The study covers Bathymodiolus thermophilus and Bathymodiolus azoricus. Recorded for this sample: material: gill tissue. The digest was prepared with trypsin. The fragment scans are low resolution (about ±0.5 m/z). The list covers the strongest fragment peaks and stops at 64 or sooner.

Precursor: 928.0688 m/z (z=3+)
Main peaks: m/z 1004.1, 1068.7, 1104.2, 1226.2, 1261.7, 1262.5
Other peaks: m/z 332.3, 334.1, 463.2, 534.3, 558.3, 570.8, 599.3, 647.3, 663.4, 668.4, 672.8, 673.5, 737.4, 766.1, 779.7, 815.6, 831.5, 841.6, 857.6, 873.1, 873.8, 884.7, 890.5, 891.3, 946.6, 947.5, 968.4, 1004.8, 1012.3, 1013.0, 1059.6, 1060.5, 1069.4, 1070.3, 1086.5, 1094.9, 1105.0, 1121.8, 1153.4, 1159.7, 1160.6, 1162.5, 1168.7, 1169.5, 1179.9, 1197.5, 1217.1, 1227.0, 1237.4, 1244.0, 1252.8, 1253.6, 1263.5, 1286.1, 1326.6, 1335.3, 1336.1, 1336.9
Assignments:
m/z 831.5: y6
m/z 1069.4: y8
m/z 1197.5: y10
m/z 599.3: y10++
m/z 672.8: y11++
m/z 737.4: y12++
m/z 766.1: y13++
m/z 815.6: y14++
m/z 873.1: y15++
m/z 946.6: y16++
m/z 1004.1: y17++
m/z 1068.7: y18++
m/z 1104.2: y19++
m/z 1168.7: y20++
m/z 1226.2: y21++
m/z 1261.7: y22++
m/z 1335.3: y23++
m/z 890.5: y23+++
m/z 647.3: b6
m/z 1153.4: b10
m/z 857.6: b16++
m/z 1217.1: y21-H2O++
m/z 1070.3: y8 isotope
Interpretation: IFADEAEDFDVGEFGATHYYNESR
Chance of being right: 0.99
Modifications: none; Chemical formula: C124H168N30O44; Precursor mass error: +0.5 ppm; Cleavages seen: 16 of 23; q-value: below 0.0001; Stretches of unproven order: G15-A16, T17-H18, Y19-R24